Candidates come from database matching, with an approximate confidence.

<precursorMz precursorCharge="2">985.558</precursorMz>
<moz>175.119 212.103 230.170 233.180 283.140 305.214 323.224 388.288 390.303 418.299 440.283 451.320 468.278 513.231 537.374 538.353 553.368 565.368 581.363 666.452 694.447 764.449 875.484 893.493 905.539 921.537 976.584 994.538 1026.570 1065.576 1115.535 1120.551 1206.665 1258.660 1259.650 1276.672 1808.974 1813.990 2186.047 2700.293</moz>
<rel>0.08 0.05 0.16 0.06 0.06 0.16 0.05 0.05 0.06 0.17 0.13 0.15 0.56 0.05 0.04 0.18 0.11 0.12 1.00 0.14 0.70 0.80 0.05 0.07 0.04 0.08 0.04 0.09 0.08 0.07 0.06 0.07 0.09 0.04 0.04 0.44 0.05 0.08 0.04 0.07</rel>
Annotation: 451.320 y1 +K(tmtpro), 538.353 y2 +S, 764.449 y4 +PE, 893.493 y5 +Q(deam), 994.538 y6 +T, 1065.576 y7 +A, 1276.672 y9 +PN, 468.278 b1 +(tmtpro)-Y, 581.363 b2 +L, 694.447 b3 +I, 905.539 b5 +PN, 976.584 b6 +A, 1206.665 b8 +TQ(deam), 875.484 y5-H2O, 1258.660 y9-H2O, 1259.650 y9-NH3, 440.283 a1, 553.368 a2, 666.452 a3, 212.103 internal PN, 283.140 internal PNA, 513.231 internal PNATQ(deam), 305.214 intact tag
Match: (tmtpro)-YLIPNATQ(deam)PESK(tmtpro)
Est. probability: 0.99
Other possibilities: none found
Calculated monoisotopic mass: 1969.1017 Da; Backbone bonds with an ion: 9 of 11; Organism: Homo sapiens; Residues the ladder does not order: P4-N5, P9-E10

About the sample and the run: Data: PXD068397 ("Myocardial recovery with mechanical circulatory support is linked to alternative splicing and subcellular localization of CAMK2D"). The sample comes from Homo sapiens. The proteins had been digested by trypsin. Recorded on Q Exactive HF-X. Multiply charged fragments may be listed at their singly charged m/z, since the data were charge-deconvoluted.